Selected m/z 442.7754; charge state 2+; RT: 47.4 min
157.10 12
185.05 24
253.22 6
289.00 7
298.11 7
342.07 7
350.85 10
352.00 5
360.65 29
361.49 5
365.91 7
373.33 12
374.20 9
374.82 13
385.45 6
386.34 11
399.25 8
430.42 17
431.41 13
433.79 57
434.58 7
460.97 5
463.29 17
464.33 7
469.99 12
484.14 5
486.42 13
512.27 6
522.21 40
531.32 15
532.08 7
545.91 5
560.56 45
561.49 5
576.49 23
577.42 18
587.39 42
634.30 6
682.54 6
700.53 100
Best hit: ALLTLPEK
Confidence: 0.50
Could also be: AILTLPEK (0.50)
I/L variants: identical fragment masses.
Precursor neutral mass: 883.536 Da
Peak labels for the first candidate: 373.33 y(3) +PEK | 486.42 y(4) +L | 587.39 y(5) +T | 700.53 y(6) +L | 350.85 y(6)(2+) | 185.05 b(2) +AL | 298.11 b(3) +L | 399.25 b(4) +T | 512.27 b(5) +L | 682.54 y(6)-H2O | 157.10 a(2) | 433.79 precursor-H2O(2+)

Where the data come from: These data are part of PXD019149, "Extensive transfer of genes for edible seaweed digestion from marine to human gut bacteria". Derived from Bacteroides thetaiotaomicron. Bacteroides thetaiotaomicron strain 3731 was grown on seaweed-derived carrageenan or galactose as the sole carbon source, in triplicate. Soluble, secreted and membrane proteomes were enriched and analysed by LC-MS/MS to find proteins used in seaweed polysaccharide degradation. The sample: strain: 3731. Proteins were cut into peptides with trypsin. MS2 spectra: CID, acquired on LTQ Orbitrap Classic. MS2 resolution: low (0.5 m/z tolerance).